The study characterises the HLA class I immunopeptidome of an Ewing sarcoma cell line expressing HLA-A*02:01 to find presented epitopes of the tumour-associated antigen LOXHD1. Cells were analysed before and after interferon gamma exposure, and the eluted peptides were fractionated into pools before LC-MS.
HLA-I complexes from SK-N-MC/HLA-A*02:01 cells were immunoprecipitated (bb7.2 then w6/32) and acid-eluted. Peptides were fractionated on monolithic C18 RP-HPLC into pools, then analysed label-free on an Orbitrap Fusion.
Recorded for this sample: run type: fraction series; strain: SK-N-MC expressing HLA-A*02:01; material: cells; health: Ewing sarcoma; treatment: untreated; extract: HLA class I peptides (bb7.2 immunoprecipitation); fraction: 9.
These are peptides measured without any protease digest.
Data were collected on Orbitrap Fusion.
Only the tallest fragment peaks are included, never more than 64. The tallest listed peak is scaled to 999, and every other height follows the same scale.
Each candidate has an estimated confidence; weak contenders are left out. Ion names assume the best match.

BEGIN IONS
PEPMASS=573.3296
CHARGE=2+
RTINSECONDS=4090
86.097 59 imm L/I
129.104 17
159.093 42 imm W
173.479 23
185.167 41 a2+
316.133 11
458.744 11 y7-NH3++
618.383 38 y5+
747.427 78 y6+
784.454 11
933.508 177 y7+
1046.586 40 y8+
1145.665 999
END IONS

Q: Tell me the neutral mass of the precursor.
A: Computed: 1144.645 Da. Method: (m/z − 1.00728) × 2.

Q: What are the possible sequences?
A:
1. VLWEALRKM [very high]

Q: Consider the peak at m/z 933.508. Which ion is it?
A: m/z 933.508 is assigned as y7+, that is, the last 7 residues (WEALRKM), charge 1+.

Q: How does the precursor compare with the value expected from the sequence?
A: That is an error of +1.7 ppm, since the calculated m/z is 573.3286.

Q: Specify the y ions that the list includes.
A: y5, y6, y7 and y8.